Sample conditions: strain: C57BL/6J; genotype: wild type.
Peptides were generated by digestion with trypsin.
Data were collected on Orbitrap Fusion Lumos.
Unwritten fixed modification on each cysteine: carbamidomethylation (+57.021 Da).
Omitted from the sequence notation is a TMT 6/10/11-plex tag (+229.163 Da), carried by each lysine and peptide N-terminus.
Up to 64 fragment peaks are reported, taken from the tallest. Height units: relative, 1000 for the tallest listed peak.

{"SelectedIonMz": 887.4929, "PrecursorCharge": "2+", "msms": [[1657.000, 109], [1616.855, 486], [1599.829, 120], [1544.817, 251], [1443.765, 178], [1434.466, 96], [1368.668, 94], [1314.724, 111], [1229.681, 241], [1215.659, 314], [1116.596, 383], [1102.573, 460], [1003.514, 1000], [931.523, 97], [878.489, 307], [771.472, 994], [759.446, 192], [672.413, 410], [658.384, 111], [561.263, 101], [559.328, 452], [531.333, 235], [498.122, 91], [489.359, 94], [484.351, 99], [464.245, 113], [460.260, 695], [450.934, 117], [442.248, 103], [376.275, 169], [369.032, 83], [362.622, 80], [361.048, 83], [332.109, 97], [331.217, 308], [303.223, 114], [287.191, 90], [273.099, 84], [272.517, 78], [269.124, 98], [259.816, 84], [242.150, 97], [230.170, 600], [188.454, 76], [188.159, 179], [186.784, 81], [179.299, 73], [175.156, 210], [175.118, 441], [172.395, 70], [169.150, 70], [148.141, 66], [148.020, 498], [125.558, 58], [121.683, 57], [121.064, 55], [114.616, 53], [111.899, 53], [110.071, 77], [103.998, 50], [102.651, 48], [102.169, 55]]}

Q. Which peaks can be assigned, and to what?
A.
  175.118 y1
  230.170 tag ion
  242.150 internal LQ
  303.223 a1
  331.217 b1
  332.109 internal SED
  442.248 b2-H2O
  460.260 b2
  531.333 a3
  559.328 b3
  658.384 y5
  672.413 b4
  759.446 b5
  771.472 y6
  878.489 prec-H2O 2+
  1003.514 b7
  1102.573 y9
  1116.596 b8
  1215.659 y10
  1229.681 b9
  1314.724 y11
  1443.765 y12

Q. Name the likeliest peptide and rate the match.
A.
1) TEVLSEDLLQIER | 99%

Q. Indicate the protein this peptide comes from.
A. Rho GTPase-activating protein 17 (Arhgap17, Q3UIA2), residues 22 to 34.